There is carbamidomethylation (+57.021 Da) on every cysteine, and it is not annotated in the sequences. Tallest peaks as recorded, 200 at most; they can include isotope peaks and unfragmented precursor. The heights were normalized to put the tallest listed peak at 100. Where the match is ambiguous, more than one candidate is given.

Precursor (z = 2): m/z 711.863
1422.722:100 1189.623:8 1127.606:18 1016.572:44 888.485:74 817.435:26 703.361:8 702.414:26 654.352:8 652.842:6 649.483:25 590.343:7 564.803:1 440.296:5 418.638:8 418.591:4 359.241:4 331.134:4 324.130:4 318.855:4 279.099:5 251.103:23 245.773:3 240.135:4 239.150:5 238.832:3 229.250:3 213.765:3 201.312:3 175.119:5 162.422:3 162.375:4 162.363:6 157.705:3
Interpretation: DYQKADITEALR [99%]
Formula: C61H99N17O22; Measured neutral mass: 1421.711 Da
Peak assignments: y1+ (175.119), a2+ (251.103), b2+ (279.099), y3+ (359.241), y11++ (654.352), y6+ (702.414), precursor-NH3++ (703.361), y7+ (817.435), y8+ (888.485), y9+ (1016.572), y10-NH3+ (1127.606), precursor+ (1422.722)

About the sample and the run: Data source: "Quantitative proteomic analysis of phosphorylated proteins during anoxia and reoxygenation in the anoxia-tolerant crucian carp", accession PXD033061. The sample is from Carassius carassius. The study asks how protein phosphorylation in the brain and liver of the anoxia-tolerant crucian carp changes during anoxia and reoxygenation. Fish were kept 5 days in normoxia, 5 days in anoxia, or 5 days in anoxia followed by 1 day of reoxygenation, and phosphopeptides were quantified label-free. This deposit holds only brain runs. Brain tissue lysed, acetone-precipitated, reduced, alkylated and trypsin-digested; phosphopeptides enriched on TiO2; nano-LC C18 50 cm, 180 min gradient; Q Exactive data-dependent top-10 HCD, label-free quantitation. The sample: material: brain; extract: phosphopeptides (TiO2 enrichment). The peptides come from proteins digested with trypsin. Spectra were acquired on Q Exactive.